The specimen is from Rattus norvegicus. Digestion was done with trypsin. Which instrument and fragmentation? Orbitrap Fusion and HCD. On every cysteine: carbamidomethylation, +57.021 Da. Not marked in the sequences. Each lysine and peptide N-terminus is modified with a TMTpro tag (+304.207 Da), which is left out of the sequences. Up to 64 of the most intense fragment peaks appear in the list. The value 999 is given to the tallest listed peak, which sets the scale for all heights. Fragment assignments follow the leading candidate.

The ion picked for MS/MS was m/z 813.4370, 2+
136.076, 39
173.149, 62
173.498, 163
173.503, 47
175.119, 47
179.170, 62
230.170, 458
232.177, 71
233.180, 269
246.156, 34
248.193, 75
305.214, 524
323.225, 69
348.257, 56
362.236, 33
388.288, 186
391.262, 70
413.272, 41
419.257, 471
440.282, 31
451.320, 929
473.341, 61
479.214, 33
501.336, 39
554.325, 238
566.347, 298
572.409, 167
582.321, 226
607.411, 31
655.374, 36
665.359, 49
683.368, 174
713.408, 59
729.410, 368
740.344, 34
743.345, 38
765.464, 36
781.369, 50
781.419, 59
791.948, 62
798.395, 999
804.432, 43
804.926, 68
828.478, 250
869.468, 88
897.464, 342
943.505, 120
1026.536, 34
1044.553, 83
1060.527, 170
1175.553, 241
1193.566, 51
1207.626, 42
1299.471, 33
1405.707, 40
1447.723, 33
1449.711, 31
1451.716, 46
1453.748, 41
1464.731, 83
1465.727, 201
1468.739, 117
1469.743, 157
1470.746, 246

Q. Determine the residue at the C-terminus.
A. K, that is, lysine.

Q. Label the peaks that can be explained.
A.
451.320	y1 +K
566.347	y2 +D
729.410	y3 +Y
828.478	y4 +V
943.505	y5 +D
1044.553	y6 +T
1207.626	y7 +Y
419.257	b1 +N
582.321	b2 +Y
683.368	b3 +T
798.395	b4 +D
897.464	b5 +V
1060.527	b6 +Y
1175.553	b7 +D
1026.536	y6-H2O
665.359	b3-H2O
781.369	b4-NH3
391.262	a1
554.325	a2
655.374	a3
869.468	a5
804.432	precursor-H2O^2+
804.926	precursor-NH3^2+
479.214	int(YTDV)
136.076	imm Y
305.214	cleaved tag

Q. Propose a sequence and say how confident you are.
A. NYTDVYDK, probability 0.99

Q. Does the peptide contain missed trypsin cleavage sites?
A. None present.

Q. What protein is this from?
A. Guanine deaminase (Gda, Q9WTT6), residues 260 to 267.

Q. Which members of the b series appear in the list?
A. b1, b2, b3, b4, b5, b6 and b7.

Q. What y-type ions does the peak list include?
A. y1, y2, y3, y4, y5, y6 and y7.